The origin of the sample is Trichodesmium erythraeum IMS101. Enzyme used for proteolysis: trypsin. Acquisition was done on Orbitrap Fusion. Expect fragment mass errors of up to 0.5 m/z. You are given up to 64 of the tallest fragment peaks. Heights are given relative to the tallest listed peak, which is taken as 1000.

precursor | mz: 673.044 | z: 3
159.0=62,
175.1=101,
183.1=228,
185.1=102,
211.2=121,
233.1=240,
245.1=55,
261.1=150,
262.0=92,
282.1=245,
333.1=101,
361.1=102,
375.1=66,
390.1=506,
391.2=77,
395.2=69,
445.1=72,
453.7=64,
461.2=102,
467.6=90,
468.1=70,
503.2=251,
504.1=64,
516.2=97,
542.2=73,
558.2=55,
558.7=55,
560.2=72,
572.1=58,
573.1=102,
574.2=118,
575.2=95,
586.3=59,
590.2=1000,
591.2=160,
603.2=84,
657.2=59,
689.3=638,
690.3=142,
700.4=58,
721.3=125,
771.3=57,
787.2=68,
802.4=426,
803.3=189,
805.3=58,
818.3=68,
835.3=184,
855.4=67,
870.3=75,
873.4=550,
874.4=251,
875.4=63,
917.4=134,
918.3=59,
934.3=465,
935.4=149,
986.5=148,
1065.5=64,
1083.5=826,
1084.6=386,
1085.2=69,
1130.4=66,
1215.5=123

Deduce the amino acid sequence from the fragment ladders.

Precursor: m/z 673.044; charge: 3+; neutral mass: 2016.110 Da.

y ions in order from the C-terminus, measured from water plus a proton (19.018):
y1 175.1: +156.1 = R
y2 262.0: +86.9 = S
y3 333.1: +71.1 = A
y4 390.1: +57.0 = G
y5 503.2: +113.1 = L/I
y6 590.2: +87.0 = S
y7 689.3: +99.1 = V
y8 802.4: +113.1 = L/I
y9 873.4: +71.0 = A
y10 986.5: +113.1 = L/I
y11 1083.5: +97.0 = P
Intact peptide (MH+) less the final y ion: 933.6 = a stretch of undetermined residues

b series from the N-terminal end, starting value H+ (1.007):
b2 261.1: +260.1 = tentatively E + M, or F + L/I, or L/I + M(+15.99), or P + Y, order unknown
b4 461.2: +200.1 = tentatively A + E, or L/I + S, or T + V, order unknown
b5 574.2: +113.0 = L/I
b6 721.3: +147.1 = possibly F, or M(+15.99)
b7 835.3: +114.0 = N
b8 934.3: +99.0 = V
b 1215.5: +281.2 = a stretch of undetermined residues

Partial sequence: [260.1][200.1]L[147.1]NVPLALVSLGASR. L is written for L/I.

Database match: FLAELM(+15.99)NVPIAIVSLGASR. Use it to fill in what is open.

FL accounts for the 260.1 gap (calc. 260.152).
AE accounts for the 200.1 gap (calc. 200.080).
M(+15.99) accounts for the 147.1 gap (calc. 147.035).
Calculated mass 2016.108 Da; observed 2016.110 Da.

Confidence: confident, 99%
Marked peaks:
- y1+, 175.1
- a2+, 233.1
- y2-NH3+, 245.1
- b2+, 261.1
- y2+, 262.0
- y3+, 333.1
- b6++, 361.1
- y4+, 390.1
- y4+ isotope, 391.2
- b4+, 461.2
- b8++, 467.6
- y5+, 503.2
- y5+ isotope, 504.1
- b9++, 516.2
- y11++, 542.2
- b10++ or y6-NH3+, 573.1
- b5+, 574.2
- y6+, 590.2
- y6+ isotope, 591.2
- y7+, 689.3
- y7+ isotope, 690.3
- b6+, 721.3
- y8+, 802.4
- y8+ isotope, 803.3
- b7-NH3+, 818.3
- b7+, 835.3
- y9-H2O+, 855.4
- y9+, 873.4
- y9+ isotope, 874.4
- b8-NH3+, 917.4
- b8-NH3+ isotope, 918.3
- b8+, 934.3
- y10+, 986.5
- y11-H2O+, 1065.5
- y11+, 1083.5
- y11+ isotope, 1084.6
- b11+, 1215.5